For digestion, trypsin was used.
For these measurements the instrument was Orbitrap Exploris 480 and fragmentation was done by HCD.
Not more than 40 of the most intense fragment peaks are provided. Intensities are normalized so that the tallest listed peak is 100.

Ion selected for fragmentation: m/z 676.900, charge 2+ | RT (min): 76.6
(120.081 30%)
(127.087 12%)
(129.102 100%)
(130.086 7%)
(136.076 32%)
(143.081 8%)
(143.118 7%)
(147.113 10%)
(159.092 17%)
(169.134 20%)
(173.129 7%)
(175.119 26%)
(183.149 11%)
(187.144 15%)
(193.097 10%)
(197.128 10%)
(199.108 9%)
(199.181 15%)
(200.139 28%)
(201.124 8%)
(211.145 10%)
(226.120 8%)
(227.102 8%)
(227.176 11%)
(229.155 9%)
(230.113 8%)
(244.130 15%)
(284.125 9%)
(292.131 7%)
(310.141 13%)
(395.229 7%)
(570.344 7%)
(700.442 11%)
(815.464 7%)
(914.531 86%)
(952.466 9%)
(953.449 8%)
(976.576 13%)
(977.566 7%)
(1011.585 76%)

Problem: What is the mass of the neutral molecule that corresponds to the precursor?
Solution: 1351.785 Da; that is (m/z − 1.00728) times 2.

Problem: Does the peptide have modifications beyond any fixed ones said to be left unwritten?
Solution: Reportable modification: yes; carbamylation on the N-terminus.

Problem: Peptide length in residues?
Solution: Its length is 12 residues.

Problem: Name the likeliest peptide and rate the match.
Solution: (carb)-VAKPVDIGLLER
Reliability: 0.85

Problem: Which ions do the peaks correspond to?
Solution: b1 = 143.081, y1 = 175.119, y10 2+ = 570.344, y6 = 700.442, y7 = 815.464, y8 = 914.531, y9 = 1011.585

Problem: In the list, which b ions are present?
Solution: b1.